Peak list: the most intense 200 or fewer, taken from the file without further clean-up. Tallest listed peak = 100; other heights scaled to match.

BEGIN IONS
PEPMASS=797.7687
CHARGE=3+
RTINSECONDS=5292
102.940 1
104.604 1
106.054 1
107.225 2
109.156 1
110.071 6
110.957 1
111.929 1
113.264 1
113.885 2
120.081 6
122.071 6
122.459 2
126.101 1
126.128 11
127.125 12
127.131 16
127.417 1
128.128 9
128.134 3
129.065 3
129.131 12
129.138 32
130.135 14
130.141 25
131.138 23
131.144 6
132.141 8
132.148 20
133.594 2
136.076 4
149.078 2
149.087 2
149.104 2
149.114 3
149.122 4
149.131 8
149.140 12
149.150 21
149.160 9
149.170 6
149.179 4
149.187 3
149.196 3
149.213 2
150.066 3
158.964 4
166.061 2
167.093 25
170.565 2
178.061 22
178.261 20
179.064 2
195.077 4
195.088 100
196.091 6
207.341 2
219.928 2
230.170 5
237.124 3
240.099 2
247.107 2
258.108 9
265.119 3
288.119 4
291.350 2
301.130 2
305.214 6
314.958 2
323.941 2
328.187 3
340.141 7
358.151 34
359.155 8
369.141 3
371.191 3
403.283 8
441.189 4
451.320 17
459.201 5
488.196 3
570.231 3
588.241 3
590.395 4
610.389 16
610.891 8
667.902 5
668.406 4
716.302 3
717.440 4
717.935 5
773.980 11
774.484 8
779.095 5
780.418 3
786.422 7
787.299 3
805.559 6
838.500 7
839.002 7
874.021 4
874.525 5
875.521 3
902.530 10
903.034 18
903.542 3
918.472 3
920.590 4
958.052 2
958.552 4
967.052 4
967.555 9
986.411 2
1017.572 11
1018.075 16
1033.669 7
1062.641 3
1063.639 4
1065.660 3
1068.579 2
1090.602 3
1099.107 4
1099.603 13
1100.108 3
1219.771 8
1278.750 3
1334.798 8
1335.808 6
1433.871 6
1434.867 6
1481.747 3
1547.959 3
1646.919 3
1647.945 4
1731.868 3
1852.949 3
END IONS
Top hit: GHYTEGAELVDSVLDVVRK[+304.2071], firm, 99%
Mods: a TMTpro tag on K19
Calculated monoisotopic mass: 2390.2766 Da
Share of listed intensity explained: 72%
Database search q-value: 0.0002
Annotated peaks: 110.071 -> imm. H, 126.128 -> reporter ion, 127.125 -> reporter ion, 127.131 -> reporter ion, 128.128 -> reporter ion, 128.134 -> reporter ion, 129.065 -> internal-GA, 129.131 -> reporter ion, 129.138 -> reporter ion, 130.135 -> reporter ion, 130.141 -> reporter ion, 131.138 -> reporter ion, 131.144 -> reporter ion, 132.141 -> reporter ion, 132.148 -> reporter ion, 136.076 -> imm. Y, 167.093 -> a2, 195.088 -> b2, 196.091 -> b2 M+1, 237.124 -> internal-YT-CO, 240.099 -> internal-EGA-H2O, 247.107 -> internal-YT-H2O, 258.108 -> internal-EGA, 265.119 -> internal-YT, 288.119 -> internal-TEG, 301.130 -> internal-HY, 305.214 -> tag ion, 328.187 -> internal-LVD, 340.141 -> b3-H2O, 358.151 -> b3, 359.155 -> internal-TEGA, 371.191 -> internal-GAEL, 403.283 -> y4^2, 441.189 -> b4-H2O, 451.320 -> y1, 459.201 -> b4, 570.231 -> b5-H2O, 588.241 -> b5, 590.395 -> y2-NH3, 610.389 -> y8^2, 610.891 -> y8^2 M+1, 667.902 -> y9^2, 668.406 -> y9^2 M+1, 716.302 -> b7, 717.440 -> y10^2, 717.935 -> y10^2 M+1, 773.980 -> y11^2, 774.484 -> y11^2 M+1, 805.559 -> y4, 838.500 -> y12^2, 839.002 -> y12^2 M+1, 874.021 -> y13^2, 874.525 -> y13^2 M+1, 902.530 -> y14^2, 903.034 -> y14^2 M+1, 903.542 -> y14^2 M+2, 920.590 -> y5, 958.052 -> y15-H2O^2, 958.552 -> y15-H2O^2 M+1, 967.052 -> y15^2, 967.555 -> y15^2 M+1, 1017.572 -> y16^2, 1018.075 -> y16^2 M+1, 1033.669 -> y6, 1090.602 -> y17-NH3^2, 1099.107 -> y17^2, 1219.771 -> y8, 1334.798 -> y9, 1335.808 -> y9 M+1, 1433.871 -> y10, 1434.867 -> y10 M+1

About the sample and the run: Source species: Mus musculus. Experimental condition: material: heart. Digestion: trypsin. Acquired on Orbitrap Fusion Lumos with HCD.